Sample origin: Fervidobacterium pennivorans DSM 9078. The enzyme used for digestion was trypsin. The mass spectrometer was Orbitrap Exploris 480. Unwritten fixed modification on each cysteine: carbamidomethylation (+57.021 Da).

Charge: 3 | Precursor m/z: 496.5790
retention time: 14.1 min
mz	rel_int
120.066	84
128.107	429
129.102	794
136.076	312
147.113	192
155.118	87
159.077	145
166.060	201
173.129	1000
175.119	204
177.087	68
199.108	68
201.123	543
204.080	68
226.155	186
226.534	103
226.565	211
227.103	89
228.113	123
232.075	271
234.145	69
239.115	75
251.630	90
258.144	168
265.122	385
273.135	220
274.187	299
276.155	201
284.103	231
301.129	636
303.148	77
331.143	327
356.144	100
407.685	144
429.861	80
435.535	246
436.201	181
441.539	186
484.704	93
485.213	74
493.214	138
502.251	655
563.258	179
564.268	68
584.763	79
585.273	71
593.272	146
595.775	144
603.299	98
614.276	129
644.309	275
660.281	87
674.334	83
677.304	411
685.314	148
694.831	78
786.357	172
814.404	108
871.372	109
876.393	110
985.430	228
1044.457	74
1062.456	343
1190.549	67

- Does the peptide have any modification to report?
  No reportable modification.

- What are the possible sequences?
  1. VTPKGESDATPEEK [confident]

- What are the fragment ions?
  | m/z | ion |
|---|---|
| 129.102 | y1-H2O |
| 147.113 | y1 |
| 173.129 | a2 |
| 201.123 | b2 |
| 251.630 | y4++ |
| 258.144 | y2-H2O |
| 276.155 | y2 |
| 356.144 | internal PEE |
| 502.251 | y4 |
| 595.775 | y11++ |
| 603.299 | y5 |
| 614.276 | internal PKGESD |
| 644.309 | y12++ |
| 674.334 | y6 |
| 694.831 | y13++ |
| 876.393 | y8 |
| 1044.457 | y10-H2O |
| 1062.456 | y10 |
| 1190.549 | y11 |

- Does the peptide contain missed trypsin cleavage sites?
  Cleavage did not occur after K4; the total is 1.

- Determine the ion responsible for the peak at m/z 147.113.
  The peak at m/z 147.113 is assigned to y1, which represents the last residue (K), charge 1+.

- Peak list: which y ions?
  y1, y2, y4, y5, y6, y8, y10, y11, y12 and y13.